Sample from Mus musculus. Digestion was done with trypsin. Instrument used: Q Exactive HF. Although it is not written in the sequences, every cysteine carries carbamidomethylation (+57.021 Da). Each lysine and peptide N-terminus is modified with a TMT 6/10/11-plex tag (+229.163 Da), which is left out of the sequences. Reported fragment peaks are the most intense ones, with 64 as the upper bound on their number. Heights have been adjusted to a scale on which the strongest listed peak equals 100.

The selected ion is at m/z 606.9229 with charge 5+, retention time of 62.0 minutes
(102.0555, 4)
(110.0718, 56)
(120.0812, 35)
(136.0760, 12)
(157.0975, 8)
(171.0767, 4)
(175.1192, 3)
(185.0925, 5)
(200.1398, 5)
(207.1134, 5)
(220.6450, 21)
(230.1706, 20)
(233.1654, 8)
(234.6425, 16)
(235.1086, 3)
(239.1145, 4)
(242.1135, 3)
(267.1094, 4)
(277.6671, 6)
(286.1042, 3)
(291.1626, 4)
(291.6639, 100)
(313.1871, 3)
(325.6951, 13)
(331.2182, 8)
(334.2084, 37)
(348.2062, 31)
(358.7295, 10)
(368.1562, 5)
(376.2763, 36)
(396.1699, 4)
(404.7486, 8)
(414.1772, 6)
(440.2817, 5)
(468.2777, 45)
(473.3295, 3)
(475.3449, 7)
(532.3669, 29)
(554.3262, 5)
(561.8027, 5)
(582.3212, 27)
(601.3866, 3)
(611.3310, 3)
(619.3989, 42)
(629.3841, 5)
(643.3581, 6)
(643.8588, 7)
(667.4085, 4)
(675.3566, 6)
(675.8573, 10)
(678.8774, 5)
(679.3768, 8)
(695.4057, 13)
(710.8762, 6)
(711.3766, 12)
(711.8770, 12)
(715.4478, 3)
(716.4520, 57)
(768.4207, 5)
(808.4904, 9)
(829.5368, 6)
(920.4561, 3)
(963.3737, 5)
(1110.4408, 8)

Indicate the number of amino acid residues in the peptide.
22 residues long.

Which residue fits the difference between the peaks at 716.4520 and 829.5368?
The peaks are 113.0848 apart, matching leucine or isoleucine (L/I) with residue mass 113.0841.

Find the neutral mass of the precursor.
A neutral mass of 3029.578 Da follows from (m/z − 1.00728) × 5.

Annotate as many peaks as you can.
- y1 +K, 376.2763
- y2 +V, 475.3449
- y3 +G, 532.3669
- y4 +S, 619.3989
- y5 +P, 716.4520
- y5++, 358.7295
- y6 +L, 829.5368
- b1 +T, 331.2182
- b2 +H, 468.2777
- b2++, 234.6425
- b3 +N, 582.3212
- b3++, 291.6639
- b4 +I, 695.4057
- b4++, 348.2062
- b5 +L, 808.4904
- b5++, 404.7486
- y4-H2O, 601.3866
- a2, 440.2817
- a3, 554.3262
- a4, 667.4085
- internal GV, 157.0975
- internal PS, 185.0925
- internal FS-CO, 207.1134
- internal FS, 235.1086
- internal TH, 239.1145
- internal PSG, 242.1135
- internal HE, 267.1094
- internal ETH, 368.1562
- internal HEF-H2O, 396.1699
- internal HEF, 414.1772
- immonium E, 102.0555
- immonium H, 110.0718
- immonium F, 120.0812
- immonium Y, 136.0760
- intact tag, 230.1706

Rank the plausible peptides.
THNILFSTDYETHEFHLPSGVK, 99%

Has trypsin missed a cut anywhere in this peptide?
No site was missed.

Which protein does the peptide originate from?
Beta-sarcoglycan (Sgcb, P82349), residues 177 to 198 (shared; other genes: 1).

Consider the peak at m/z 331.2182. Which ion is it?
The peak at m/z 331.2182 is the ion b1, which here means the first residue (T), charge 1+.

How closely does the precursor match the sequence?
The error is +4.2 ppm relative to the theoretical m/z of 606.9203.